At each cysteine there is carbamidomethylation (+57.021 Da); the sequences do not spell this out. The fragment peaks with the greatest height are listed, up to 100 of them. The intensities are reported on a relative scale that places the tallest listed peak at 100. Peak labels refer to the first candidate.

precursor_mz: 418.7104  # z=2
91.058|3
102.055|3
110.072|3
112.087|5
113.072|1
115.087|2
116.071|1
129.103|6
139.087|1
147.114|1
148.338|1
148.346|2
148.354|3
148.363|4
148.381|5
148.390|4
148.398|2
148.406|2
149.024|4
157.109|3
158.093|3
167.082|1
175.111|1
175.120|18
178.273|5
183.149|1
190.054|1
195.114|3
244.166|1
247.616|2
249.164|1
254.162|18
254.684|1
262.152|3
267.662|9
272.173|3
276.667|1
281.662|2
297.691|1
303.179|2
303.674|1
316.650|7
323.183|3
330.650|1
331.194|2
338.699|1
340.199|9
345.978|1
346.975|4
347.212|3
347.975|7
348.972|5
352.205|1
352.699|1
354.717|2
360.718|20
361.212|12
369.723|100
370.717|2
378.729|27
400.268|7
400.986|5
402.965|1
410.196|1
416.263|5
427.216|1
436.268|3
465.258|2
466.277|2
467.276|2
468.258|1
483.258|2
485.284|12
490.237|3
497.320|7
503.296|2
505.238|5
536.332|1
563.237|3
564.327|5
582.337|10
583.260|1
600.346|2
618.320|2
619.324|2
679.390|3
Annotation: -
Best candidate: not identified
Measured neutral mass: 835.406 Da

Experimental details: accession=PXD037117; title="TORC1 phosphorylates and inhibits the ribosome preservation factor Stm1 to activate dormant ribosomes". The study covers Saccharomyces cerevisiae and Homo sapiens. The measurements were made on Orbitrap Fusion Lumos.